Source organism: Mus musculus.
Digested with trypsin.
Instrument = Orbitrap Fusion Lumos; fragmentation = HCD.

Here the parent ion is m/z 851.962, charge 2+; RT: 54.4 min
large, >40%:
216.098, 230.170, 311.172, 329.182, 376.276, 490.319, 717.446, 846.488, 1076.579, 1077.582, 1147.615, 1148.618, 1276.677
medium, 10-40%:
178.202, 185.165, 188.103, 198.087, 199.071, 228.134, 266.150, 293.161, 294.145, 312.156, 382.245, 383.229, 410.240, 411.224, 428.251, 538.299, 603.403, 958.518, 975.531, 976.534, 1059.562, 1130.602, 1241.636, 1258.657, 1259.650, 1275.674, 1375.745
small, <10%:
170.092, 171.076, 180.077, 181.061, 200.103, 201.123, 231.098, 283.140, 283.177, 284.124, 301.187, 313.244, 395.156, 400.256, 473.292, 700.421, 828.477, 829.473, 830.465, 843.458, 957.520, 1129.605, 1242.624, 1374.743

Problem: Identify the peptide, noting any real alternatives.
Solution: QSLVQATEENLNK(tmt)
Match probability: 99%
Alternatives: none

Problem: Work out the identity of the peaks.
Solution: y1 = 376.28, y2 = 490.32, y3 = 603.40, y4 = 717.45, y5 = 846.49, y6 = 975.53, y7 = 1076.58, y8 = 1147.62, y9 = 1275.67, y10 = 1374.74, b2 = 216.10, b3 = 329.18, b4 = 428.25, y2-NH3 = 473.29, y4-NH3 = 700.42, y5-H2O = 828.48, y6-H2O = 957.52, y7-NH3 = 1059.56, y8-H2O = 1129.61, y9-NH3 = 1258.66, b2-H2O = 198.09, b2-NH3 = 199.07, b3-H2O = 311.17, b3-NH3 = 312.16, b4-H2O = 410.24, b4-NH3 = 411.22, b5-H2O = 538.30, a2 = 188.10, a3 = 301.19, a4 = 400.26, int QA = 200.10, int SL = 201.12, int VQ = 228.13, int TE = 231.10, cleaved tag = 230.17, y6 13C = 976.53, y9-NH3 13C = 1259.65

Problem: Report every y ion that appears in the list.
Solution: y1, y2, y3, y4, y5, y6, y7, y8, y9 and y10.

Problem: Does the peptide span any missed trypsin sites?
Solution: Missed cleavages: none.